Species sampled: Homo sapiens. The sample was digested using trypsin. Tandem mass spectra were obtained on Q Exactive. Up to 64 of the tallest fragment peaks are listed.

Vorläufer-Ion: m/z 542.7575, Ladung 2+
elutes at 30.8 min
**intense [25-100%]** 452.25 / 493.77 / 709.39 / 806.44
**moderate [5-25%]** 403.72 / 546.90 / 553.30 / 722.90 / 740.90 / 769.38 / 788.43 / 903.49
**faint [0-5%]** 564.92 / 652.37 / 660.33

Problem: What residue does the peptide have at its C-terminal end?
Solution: K, lysine.

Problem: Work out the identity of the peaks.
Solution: y4 = 452.25 | y5 +T = 553.30 | y6 +V = 652.37 | y7 +G = 709.39 | y8 +P = 806.44 | y8++ = 403.72 | y9 +P = 903.49 | y8-H2O = 788.43 | b8-H3PO4 = 769.38 | precursor-H3PO4++ = 493.77

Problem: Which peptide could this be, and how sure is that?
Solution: T(ph)PPGVTFSAK [almost certain, 99%]

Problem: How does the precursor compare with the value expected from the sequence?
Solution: The calculated m/z equals 542.7574; accordingly, the error equals +0.2 ppm.

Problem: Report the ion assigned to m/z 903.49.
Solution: Assignment for m/z 903.49: y9, i.e. the last 9 residues (PPGVTFSAK), charge 1+.

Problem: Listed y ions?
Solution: y4, y5, y6, y7, y8 and y9.

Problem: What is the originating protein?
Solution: Ras-related protein Rab-44 (RAB44, Q7Z6P3), residues 434 to 443.